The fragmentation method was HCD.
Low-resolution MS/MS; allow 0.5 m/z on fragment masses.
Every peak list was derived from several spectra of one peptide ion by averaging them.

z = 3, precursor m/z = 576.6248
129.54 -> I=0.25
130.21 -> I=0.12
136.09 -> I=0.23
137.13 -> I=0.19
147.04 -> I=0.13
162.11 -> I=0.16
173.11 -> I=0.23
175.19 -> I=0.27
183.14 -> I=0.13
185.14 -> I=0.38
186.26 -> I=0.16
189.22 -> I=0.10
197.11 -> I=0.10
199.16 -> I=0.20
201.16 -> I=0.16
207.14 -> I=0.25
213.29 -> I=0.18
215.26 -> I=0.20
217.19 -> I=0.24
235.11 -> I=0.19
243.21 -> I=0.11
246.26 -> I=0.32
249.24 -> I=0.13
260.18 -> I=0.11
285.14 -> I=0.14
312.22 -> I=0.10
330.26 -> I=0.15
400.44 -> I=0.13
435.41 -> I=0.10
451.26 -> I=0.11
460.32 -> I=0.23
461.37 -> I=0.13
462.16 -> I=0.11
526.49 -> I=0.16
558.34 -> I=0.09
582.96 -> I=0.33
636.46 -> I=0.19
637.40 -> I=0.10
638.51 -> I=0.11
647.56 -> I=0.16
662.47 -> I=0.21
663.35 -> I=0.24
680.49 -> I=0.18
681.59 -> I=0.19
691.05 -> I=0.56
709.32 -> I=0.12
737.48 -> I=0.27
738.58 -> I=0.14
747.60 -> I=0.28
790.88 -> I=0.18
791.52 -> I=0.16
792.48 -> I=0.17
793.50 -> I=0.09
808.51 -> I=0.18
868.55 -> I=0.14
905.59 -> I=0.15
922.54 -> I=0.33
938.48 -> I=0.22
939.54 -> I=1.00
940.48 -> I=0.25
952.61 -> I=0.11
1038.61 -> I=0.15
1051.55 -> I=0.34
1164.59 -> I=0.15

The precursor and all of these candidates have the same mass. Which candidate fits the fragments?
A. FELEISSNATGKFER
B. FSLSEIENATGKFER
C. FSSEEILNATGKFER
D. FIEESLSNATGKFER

B

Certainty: confident
Labelled peaks:
691.05: y(12)²⁺
1051.55: y(9)
922.54: y(8)
582.96: y(10)²⁺
747.60: y(13)²⁺
175.19: y(1)
737.48: y(6)
207.14: a(2)
217.19: b(2)-H2O
636.46: y(5)
235.11: b(2)
790.88: y(14)²⁺
808.51: y(7)
647.56: y(11)²⁺
526.49: y(9)²⁺
330.26: b(3)-H2O
1164.59: y(10)
738.58: y(6) isotope
451.26: y(3)
435.41: b(4)
637.40: y(5) isotope